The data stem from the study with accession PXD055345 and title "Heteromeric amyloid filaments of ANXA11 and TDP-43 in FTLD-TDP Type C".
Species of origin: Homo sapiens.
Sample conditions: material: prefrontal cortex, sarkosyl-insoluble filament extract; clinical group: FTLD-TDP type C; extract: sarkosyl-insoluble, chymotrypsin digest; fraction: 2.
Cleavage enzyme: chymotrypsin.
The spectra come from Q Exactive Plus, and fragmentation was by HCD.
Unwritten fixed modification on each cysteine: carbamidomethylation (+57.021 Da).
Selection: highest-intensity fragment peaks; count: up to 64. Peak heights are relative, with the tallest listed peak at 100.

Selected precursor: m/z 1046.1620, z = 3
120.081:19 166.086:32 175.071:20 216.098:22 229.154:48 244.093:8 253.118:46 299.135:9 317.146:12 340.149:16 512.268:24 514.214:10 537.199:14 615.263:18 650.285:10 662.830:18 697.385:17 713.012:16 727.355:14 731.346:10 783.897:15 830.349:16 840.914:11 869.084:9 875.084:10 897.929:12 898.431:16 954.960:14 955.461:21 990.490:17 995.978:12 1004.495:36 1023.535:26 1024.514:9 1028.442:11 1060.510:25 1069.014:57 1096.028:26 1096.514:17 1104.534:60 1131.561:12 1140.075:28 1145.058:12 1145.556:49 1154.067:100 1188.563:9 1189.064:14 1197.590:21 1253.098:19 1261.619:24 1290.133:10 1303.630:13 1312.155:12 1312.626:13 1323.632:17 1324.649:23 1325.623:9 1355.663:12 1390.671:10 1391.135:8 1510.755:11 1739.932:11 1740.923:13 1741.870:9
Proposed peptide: QQERPIRN(+0.98)SVDELNNNVEAVSQTSSSSF - uncertain; Q(+0.98)QERPIRNSVDELNNNVEAVSQTSSSSF - outside chance; QQ(+0.98)ERPIRNSVDELNNNVEAVSQTSSSSF - outside chance
Localization is not certain.
From protein: Fibrinogen beta chain (FGB, P02675)
Protein's organism: Homo sapiens
Labelled peaks, assuming the first:
y1 166.086
y2 253.118
y3 340.149
y5 514.214
y6 615.263
y8 830.349
b8 1023.535
b8(2+) 512.268
b11 1324.649
b11(2+) 662.830
b12(2+) 727.355
b13(2+) 783.897
b14(2+) 840.914
b15(2+) 897.929
b16(2+) 954.960
b17(2+) 1004.495
b18(2+) 1069.014
b19(2+) 1104.534
b20(2+) 1154.067
b21(2+) 1197.590
b22(2+) 1261.619
b23(2+) 1312.155
b24(2+) 1355.663
b17-17(2+) 995.978
b18-17(2+) 1060.510
b19-17(2+) 1096.028
b20-18(2+) 1145.058
b20-17(2+) 1145.556
b21-18(2+) 1188.563
b21-17(2+) 1189.064
b22-17(2+) 1253.098
b23-17(2+) 1303.630
b25-17(2+) 1390.671
int SS 175.071
int SQ 216.098
int SQT-18 299.135
int SQT 317.146
imm(F) 120.081
b15(2+) 13C 898.431
b16(2+) 13C 955.461